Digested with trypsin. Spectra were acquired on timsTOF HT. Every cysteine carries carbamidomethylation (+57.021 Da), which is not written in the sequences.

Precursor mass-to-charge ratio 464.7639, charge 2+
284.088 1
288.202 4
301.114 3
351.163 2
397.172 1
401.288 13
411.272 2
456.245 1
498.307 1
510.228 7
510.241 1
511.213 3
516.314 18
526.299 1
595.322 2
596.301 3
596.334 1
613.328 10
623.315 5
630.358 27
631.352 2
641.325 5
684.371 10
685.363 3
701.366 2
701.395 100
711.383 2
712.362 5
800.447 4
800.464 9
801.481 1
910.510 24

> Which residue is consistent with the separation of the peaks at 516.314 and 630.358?
That is a gap of 114.044, so it matches asparagine (N) (residue mass 114.043).

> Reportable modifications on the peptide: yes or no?
No, none to report.

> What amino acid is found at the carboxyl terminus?
R (arginine).

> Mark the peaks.
288.202: y2 +LR; 401.288: y3 +L; 516.314: y4 +D; 630.358: y5 +N; 701.395: y6 +A; 800.464: y7 +V; 641.325: b6; 498.307: y4-H2O; 613.328: y5-NH3; 684.371: y6-NH3; 510.228: b5-H2O; 511.213: b5-NH3; 623.315: b6-H2O; 301.114: int(AND); 456.245: int(NDLL)

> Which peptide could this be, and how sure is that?
QVANDLLR
Posterior probability: 99%